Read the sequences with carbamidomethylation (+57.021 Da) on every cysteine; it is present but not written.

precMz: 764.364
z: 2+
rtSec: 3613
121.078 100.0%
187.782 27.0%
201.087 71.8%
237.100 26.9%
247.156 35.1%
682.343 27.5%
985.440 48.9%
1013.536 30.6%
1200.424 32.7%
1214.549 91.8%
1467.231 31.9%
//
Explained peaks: 682.343 is y5, 985.440 is y8, 1214.549 is y11, 201.087 is b2
Peptide call: EAISAATSDYDKEK
Estimated confidence: highly likely
Mods: none
Share of listed intensity explained: 46%
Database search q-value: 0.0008
Protein match: Uncharacterized protein (LOC112277874, A9T1C2)
Residues: 381-394
Taxon: Physcomitrium patens
Order not fixed by the main ion series: E1-A2, S4-A6, T7-D9, Y10-K14

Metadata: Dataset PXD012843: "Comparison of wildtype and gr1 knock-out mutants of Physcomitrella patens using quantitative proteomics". Biological source: Physcomitrium patens. Conditions of this sample: material: protonema; treatment: low light; mixed genotypes: wild type background (plastid roGFP2 sensor line) and gr1 knockout. The protease here was trypsin. Acquired on Q Exactive with HCD.